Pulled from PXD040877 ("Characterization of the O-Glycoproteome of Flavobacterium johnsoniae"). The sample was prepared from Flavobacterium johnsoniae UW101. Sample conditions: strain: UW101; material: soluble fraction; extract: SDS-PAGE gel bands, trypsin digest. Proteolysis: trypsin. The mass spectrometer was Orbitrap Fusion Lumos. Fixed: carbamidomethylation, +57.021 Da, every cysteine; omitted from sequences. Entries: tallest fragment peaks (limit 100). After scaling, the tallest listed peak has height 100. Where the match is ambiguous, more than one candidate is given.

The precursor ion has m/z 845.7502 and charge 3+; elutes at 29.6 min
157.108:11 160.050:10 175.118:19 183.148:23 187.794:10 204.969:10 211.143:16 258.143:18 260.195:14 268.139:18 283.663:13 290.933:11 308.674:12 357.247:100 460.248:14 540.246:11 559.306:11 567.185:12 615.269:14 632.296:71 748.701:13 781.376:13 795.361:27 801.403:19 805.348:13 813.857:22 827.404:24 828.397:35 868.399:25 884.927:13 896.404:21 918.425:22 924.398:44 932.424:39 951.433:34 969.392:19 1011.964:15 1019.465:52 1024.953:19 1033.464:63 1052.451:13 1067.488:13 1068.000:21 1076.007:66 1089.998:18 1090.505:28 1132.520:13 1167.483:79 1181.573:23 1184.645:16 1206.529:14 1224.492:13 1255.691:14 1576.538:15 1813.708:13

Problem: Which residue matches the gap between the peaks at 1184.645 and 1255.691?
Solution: A residue mass of 71.037, that of alanine (A), matches the observed gap of 71.046.

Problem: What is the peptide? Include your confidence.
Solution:
1. RTTTGDYEQDLAGGNRQW[Oxidation]IPLK (0.90)

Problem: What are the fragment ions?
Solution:
260.195: y(2)
357.247: y(3)
1184.645: y(10)
1255.691: y(11)
460.248: b(4)
632.296: b(6)
795.361: b(7)
924.398: b(8)
1052.451: b(9)
1167.483: b(10)
868.399: b(16)(2+)
932.424: b(17)(2+)
1033.464: b(18)(2+)
1089.998: b(19)(2+)
1181.573: y(21)-17(2+)
615.269: b(6)-17
1024.953: b(18)-17(2+)
896.404: a(8)
183.148: internal-IP-28
211.143: internal-IP
1090.505: b(19)(2+) 13C

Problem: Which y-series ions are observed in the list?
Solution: y2, y3, y10 and y11.

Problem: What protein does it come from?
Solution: Protein translocase subunit SecY (secY, A5FN01), residues 251 to 272.